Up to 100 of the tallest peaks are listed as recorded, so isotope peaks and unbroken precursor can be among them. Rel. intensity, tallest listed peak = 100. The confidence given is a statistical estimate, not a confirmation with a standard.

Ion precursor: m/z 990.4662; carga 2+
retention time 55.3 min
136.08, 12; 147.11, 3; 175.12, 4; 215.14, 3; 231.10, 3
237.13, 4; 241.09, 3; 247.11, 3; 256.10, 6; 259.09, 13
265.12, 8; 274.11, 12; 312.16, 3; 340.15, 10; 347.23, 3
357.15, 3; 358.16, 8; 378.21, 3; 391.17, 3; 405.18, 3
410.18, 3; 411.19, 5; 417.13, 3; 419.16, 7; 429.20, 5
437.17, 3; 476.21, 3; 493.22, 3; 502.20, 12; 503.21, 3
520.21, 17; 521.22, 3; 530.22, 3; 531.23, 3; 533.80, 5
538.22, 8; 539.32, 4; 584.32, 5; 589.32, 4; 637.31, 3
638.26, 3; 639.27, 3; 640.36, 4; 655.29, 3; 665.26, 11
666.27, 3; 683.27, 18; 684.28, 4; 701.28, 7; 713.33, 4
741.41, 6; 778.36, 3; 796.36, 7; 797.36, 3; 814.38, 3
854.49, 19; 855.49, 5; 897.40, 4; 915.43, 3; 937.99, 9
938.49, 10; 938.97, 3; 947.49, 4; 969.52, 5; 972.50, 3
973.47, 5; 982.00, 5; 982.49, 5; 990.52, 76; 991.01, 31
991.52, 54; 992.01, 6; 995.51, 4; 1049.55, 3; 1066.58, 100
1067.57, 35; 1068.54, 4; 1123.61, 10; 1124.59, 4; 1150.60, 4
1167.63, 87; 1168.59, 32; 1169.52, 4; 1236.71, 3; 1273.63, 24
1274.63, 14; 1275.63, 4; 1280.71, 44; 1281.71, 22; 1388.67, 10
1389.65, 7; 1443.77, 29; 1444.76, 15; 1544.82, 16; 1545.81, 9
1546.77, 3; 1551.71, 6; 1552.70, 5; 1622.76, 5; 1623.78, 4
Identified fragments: 147.11 y1 +K, 589.32 y5, 1273.63 y11, 637.31 y11²⁺, 1388.67 y12 +D, 1551.71 y13 +Y, 1622.76 y14 +A, 259.09 b2 +EE, 358.16 b3 +V, 429.20 b4 +A, 241.09 b2-H2O, 340.15 b3-H2O, 411.19 b4-H2O, 231.10 a2, 136.08 imm(Y), 1274.63 y11 iso1, 1275.63 y11 iso2, 1623.78 y14 iso1
Ranked matches:
1) EEVAYDPEDETILEEAK	99%
Modifications: none
Chemical formula: C85H130N18O36
Matched intensity: 13%
Bonds covered: 7 of 16
Protein match: Death-inducer obliterator 1 (DIDO1, Q9BTC0)
Taxon: Homo sapiens
Observed mass: 1978.918 Da

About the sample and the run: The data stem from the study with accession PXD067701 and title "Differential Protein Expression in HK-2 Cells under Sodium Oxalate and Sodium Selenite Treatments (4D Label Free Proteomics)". The sample was obtained from Homo sapiens. Recorded for this sample: strain: HK-2; material: cells. The digesting enzyme was trypsin. Instrument: Q Exactive (fragmentation by HCD).